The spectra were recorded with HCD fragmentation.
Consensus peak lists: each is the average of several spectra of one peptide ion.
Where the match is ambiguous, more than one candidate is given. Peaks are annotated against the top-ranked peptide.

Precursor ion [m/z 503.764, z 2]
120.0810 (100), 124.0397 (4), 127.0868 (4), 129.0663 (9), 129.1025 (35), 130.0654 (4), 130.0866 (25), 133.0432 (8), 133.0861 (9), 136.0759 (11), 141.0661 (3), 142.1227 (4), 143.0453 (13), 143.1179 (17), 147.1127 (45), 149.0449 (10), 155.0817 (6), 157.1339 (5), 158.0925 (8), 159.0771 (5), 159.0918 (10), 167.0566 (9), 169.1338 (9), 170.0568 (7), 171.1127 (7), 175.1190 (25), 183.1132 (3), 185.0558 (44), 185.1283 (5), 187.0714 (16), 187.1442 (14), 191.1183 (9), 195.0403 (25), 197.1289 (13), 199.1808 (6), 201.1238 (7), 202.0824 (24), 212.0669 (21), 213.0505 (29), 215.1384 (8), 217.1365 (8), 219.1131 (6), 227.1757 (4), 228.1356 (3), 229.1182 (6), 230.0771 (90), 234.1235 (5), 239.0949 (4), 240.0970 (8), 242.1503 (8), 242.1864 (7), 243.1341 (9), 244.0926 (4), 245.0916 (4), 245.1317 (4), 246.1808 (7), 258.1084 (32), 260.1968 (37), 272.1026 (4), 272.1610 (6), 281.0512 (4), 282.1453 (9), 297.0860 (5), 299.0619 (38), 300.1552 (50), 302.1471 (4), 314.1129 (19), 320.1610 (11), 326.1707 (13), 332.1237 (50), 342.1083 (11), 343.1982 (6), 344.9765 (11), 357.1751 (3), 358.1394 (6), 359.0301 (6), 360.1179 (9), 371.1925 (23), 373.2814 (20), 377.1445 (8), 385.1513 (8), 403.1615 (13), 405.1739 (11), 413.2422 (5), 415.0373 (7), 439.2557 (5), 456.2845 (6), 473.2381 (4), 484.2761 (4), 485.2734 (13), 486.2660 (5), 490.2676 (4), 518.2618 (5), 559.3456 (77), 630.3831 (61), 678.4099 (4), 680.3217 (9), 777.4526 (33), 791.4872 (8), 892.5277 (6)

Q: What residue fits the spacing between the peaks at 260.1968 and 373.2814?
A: The observed gap, 113.0846, agrees with the residue mass of leucine or isoleucine (L/I), 113.0841.

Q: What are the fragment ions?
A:
147.1127	y1
260.1968	y2
373.2814	y3
559.3456	y5
630.3831	y6
777.4526	y7
230.0771	b2
377.1445	b3
129.1025	y1-H2O
130.0866	y1-NH3
242.1864	y2-H2O
212.0669	b2-H2O
213.0505	b2-NH3
360.1179	b3-NH3
202.0824	a2
240.0970	int AGE-H2O
258.1084	int AGE
282.1453	int GEL-H2O
300.1552	int GEL
371.1925	int AGEL
405.1739	int FAGE
413.2422	int GELL
120.0810	immonium F

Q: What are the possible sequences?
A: DNFAGELLK
Estimated confidence: high